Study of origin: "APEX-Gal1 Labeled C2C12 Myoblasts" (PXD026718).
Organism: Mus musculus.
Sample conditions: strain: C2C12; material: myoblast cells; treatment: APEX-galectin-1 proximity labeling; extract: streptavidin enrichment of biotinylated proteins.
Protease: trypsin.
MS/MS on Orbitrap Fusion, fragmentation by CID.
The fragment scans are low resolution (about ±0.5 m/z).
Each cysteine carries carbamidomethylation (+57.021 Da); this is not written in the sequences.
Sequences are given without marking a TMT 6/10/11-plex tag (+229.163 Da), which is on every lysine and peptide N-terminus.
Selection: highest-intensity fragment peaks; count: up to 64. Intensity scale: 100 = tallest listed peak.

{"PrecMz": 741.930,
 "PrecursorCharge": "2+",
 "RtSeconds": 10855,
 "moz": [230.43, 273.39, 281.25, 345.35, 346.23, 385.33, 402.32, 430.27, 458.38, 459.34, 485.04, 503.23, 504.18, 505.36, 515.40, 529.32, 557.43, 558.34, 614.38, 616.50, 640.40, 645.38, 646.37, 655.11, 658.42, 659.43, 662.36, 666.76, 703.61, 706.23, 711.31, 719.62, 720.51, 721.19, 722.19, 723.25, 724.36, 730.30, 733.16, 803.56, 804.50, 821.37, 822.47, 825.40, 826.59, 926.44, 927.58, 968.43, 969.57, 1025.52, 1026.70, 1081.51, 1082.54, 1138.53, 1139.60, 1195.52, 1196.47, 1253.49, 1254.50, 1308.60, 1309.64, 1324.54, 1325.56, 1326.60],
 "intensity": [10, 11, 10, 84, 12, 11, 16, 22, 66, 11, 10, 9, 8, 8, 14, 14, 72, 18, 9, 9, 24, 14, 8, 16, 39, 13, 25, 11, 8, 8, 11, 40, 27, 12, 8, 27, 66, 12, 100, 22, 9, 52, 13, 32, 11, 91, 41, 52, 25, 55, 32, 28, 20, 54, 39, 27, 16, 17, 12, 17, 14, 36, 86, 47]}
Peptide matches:
1) DLVTYFLNLR (prob. 0.99)
Mods: only the fixed ones | Molecular formula: C67[13C]4H112N15[15N]O18 | Share of listed intensity explained: 60% | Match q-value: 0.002 | Protein: Acid sphingomyelinase-like phosphodiesterase 3b (Smpdl3b, P58242) | Residues: 336-345 | Neutral mass: 1481.845 Da
Labelled peaks: 402.32 = y3; 430.27 = a2; 458.38 = b2; 459.34 = b2 M+1; 515.40 = y4; 529.32 = a3; 557.43 = b3; 558.34 = b3 M+1; 640.40 = b4-18; 658.42 = b4; 659.43 = b4 M+1; 662.36 = y5; 733.16 = p-18(2+); 821.37 = b5; 822.47 = b5 M+1; 825.40 = y6; 826.59 = y6 M+1; 926.44 = y7; 927.58 = y7 M+1; 968.43 = b6; 969.57 = b6 M+1; 1025.52 = y8; 1026.70 = y8 M+1; 1081.51 = b7; 1082.54 = b7 M+1; 1138.53 = y9; 1139.60 = y9 M+1; 1195.52 = b8; 1196.47 = b8 M+1; 1308.60 = b9; 1309.64 = b9 M+1